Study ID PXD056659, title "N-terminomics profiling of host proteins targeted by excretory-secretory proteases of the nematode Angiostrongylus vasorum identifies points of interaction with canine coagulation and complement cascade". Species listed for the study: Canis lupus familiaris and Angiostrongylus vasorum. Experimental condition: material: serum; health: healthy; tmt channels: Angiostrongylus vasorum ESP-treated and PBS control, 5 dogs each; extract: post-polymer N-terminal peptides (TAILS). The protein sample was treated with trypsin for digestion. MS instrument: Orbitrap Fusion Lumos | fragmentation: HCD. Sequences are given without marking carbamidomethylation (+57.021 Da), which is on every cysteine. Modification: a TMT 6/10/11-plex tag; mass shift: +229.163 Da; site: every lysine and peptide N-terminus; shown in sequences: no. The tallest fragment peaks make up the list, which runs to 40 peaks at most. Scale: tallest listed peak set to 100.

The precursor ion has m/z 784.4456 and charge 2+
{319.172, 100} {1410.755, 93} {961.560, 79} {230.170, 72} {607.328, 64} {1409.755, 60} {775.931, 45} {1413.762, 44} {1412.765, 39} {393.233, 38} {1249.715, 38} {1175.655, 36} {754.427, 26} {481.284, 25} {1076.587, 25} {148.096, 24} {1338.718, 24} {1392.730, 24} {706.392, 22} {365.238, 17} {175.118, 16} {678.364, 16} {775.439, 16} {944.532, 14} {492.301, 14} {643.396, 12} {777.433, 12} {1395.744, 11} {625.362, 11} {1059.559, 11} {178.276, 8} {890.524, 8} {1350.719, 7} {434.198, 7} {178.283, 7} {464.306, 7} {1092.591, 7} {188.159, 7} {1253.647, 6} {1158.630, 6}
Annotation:
  319.172 y3
  961.560 y7
  230.170 tag ion
  607.328 b3
  775.931 prec-NH3++
  393.233 b1
  1249.715 b7
  1175.655 y9
  481.284 y7++
  1076.587 y8
  365.238 a1
  175.118 y1
  678.364 b4
  775.439 prec-H2O++
  944.532 y7-NH3
  492.301 b2
  643.396 internal DAVK
  777.433 b5
  625.362 b7++
  1059.559 y8-NH3
  890.524 y6
  434.198 y4
  464.306 a2
  1158.630 y9-NH3
Top candidate: YVDAVKDSGR - confident
Calculated monoisotopic mass: 1566.8772 Da; Explained intensity: 63%; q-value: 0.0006; Protein match: Apolipoprotein A-I (APOA1, P02648); Position in protein: 41-50; Measured neutral mass: 1566.877 Da; Peptide ends: one end was not made by the enzyme; Order not fixed by the main ion series: S8-G9